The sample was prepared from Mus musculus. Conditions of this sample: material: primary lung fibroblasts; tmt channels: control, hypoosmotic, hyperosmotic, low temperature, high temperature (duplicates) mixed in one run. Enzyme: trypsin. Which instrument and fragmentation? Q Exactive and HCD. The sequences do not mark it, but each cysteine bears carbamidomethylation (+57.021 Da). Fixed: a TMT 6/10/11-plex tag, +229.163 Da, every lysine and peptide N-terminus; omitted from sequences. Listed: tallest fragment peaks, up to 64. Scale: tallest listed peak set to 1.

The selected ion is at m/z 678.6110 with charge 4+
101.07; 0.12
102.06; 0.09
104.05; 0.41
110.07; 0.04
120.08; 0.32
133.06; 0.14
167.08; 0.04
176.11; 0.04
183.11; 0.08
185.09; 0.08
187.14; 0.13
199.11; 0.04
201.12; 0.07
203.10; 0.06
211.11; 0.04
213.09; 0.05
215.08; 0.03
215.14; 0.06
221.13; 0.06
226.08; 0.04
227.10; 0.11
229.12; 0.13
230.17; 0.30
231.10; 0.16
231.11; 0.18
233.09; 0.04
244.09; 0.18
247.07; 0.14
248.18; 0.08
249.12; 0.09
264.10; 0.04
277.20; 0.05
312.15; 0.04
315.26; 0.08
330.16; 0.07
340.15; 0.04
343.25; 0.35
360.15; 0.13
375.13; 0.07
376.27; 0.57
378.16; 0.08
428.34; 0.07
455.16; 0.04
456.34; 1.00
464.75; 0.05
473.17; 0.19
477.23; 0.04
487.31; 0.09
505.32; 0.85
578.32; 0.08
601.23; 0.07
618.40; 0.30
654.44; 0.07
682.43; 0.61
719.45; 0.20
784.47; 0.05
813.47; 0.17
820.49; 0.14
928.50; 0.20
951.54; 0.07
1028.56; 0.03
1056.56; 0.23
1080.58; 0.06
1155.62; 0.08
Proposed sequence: LIPEMDQVFTEVEMTTLEK
Chance of being right: 0.99
Other possibilities: none in contention
Modifications: only the fixed ones; Elemental formula: C115[13C]8H201N23[15N]2O38S2; Theoretical neutral mass: 2710.4215 Da; Error: -2.4 ppm; Order not shown by the fragments: P3-E4, F9-V12
Fragment matches:
101.07: imm. Q
102.06: imm. E
104.05: imm. M
120.08: imm. F
185.09: internal TT-H2O
187.14: internal TL-CO
199.11: internal PE-CO
201.12: internal EV-CO
203.10: internal TT
211.11: internal EV-H2O
213.09: internal TE-H2O
215.08: internal MT-H2O
215.14: internal TL
221.13: internal FT-CO
227.10: internal PE
229.12: internal EV
230.17: tag ion
231.10: internal TE
231.11: internal FT-H2O
233.09: internal MT
244.09: internal DQ
247.07: internal MD
249.12: internal FT
312.15: internal TEV-H2O
315.26: a1+
330.16: internal TEV
343.25: b1+
360.15: internal VEM
375.13: internal MDQ
376.27: y1+
378.16: internal FTE
428.34: a2+
456.34: b2+
473.17: internal PEMD
477.23: internal VFTE
487.31: y2-H2O+
505.32: y2+
601.23: internal PEMDQ
618.40: y3+
654.44: a4+
682.43: b4+
719.45: y4+
813.47: b5+
820.49: y5+
928.50: b6+
951.54: y6+
1028.56: a7+
1056.56: b7+
1080.58: y7+
1155.62: b8+